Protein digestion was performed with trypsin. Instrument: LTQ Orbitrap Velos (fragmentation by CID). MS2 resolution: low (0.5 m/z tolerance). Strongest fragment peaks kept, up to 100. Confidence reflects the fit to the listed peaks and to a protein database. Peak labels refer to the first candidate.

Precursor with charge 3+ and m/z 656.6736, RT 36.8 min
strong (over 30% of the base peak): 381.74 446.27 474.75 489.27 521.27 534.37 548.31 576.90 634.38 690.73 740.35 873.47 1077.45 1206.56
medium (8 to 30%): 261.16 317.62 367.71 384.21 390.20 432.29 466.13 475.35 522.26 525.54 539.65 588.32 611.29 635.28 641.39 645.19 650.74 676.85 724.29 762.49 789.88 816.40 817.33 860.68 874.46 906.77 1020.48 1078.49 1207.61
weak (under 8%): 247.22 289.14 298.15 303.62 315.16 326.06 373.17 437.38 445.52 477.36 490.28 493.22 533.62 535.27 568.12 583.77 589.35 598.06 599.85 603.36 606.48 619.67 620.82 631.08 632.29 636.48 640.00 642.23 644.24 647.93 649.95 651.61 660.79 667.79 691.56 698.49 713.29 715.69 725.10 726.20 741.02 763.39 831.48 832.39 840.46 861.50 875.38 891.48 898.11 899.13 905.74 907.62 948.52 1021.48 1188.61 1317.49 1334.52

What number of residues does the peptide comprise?
15 residues long.

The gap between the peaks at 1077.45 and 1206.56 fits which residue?
That is a gap of 129.11, so it matches glutamate (E) (residue mass 129.04).

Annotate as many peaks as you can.
289.14,y2 +NR
390.20,y3 +T
489.27,y4 +V
588.32,y5 +V
816.40,y6 +C(+125.05)
1020.48,y8 +FG
1077.45,y9 +G
1206.56,y10 +E
1334.52,y11 +Q
667.79,y11²⁺
724.29,y12²⁺ +L
384.21,b2 +(+229.16)-PG
521.27,b3 +H
261.16,b3²⁺
634.38,b4 +L
317.62,b4²⁺
762.49,b5 +Q
381.74,b5²⁺
891.48,b6 +E
446.27,b6²⁺
948.52,b7 +G
474.75,b7²⁺
548.31,b8²⁺ +F
576.90,b9²⁺ +G
690.73,b10²⁺ +C(+125.05)
740.35,b11²⁺ +V
789.88,b12²⁺ +V
840.46,b13²⁺ +T
373.17,y3-NH3
493.22,a3
873.47,y7 or b6-H2O
650.74,parent-H2O³⁺
490.28,y4+i
522.26,b3+i
589.35,y5+i
635.28,b4+i
763.39,b5+i
817.33,y6+i
1021.48,y8+i
1078.49,y9+i
1207.61,y10+i

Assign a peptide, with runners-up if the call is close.
(+229.16)-PGHLQEGFGC(+125.05)VVTNR, 0.99

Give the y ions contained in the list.
y2, y3, y4, y5, y6, y8, y9, y10, y11 and y12.

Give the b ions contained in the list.
b2, b3, b4, b5, b6, b7, b8, b9, b10, b11, b12 and b13.

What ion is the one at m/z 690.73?
You are looking at b10²⁺ at m/z 690.73, which corresponds to the first 10 residues (PGHLQEGFGC), charge 2+.

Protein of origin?
SERPINE1 mRNA-binding protein 1 (Serbp1, Q9CY58), residues 2 to 16.